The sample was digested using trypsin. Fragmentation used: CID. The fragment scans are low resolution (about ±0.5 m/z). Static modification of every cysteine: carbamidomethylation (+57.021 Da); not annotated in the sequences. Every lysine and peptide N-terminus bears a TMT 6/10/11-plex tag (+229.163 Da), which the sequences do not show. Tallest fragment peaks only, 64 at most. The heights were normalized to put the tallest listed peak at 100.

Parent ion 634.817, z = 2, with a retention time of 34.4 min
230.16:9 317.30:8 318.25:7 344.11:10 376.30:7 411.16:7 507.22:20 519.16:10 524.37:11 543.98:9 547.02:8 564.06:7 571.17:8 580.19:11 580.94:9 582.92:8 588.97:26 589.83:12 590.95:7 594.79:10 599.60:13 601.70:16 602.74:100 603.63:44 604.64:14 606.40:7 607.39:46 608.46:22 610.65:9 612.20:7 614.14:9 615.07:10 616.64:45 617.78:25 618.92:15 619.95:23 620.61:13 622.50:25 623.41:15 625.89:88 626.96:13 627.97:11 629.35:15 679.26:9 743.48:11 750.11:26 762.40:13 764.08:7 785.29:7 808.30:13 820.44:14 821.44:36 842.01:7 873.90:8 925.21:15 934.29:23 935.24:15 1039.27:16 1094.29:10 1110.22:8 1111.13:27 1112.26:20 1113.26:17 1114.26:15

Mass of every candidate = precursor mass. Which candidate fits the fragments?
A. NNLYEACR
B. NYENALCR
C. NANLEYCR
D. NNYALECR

NYENALCR, labeled B. b and y ions that find a matching peak: 5 for A, 10 for B, 5 for C and 4 for D.

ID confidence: near certain, 99%
Ion assignments: p-H2O++ (625.89), b5 (821.44), b4 (750.11), b6 (934.29), b2 (507.22), y7 (925.21), b6 M+1 (935.24), y6 (762.40), b7 (1094.29), b1 (344.11), y4 (519.16), y5++ (317.30)